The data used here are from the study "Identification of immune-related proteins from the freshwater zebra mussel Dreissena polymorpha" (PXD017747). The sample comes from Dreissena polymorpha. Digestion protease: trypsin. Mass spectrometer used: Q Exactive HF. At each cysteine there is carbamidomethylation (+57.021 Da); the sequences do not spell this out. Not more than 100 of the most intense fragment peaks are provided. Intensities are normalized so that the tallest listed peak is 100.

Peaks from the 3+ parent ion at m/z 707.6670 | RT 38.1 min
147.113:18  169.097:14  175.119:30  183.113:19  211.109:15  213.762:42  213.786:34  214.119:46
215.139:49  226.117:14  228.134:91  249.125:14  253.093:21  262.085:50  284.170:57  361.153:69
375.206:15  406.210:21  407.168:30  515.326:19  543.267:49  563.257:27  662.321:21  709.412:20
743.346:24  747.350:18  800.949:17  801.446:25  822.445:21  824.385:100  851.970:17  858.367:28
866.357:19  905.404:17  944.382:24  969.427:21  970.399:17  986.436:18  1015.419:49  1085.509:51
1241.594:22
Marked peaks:
y1 147.113
y3 406.210
y4 543.267
y6 743.346
y7 858.367
y8 986.436
y9 1085.509
y11 1241.594
y13^2 747.350
y15^2 824.385
b2 214.119
b3 361.153
y8-17 969.427
int(PGHD) 407.168
int(PGHDGV) 563.257
Candidate: VNM[Oxidation]IPGHDGVVQDAEHCVK - 99%
Modifications: oxidation on M3 | Calculated mass: 2119.9779 Da | Mass error: +0.6 ppm | Backbone bonds with an ion: 12 of 18 | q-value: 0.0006 | Protein: Propionyl-CoA carboxylase alpha chain, mitochondrial (DPMN_138067, A0A9D4JEA1) | Residues: 160-178 | Protein's organism: Dreissena polymorpha | Neutral mass: 2119.979 Da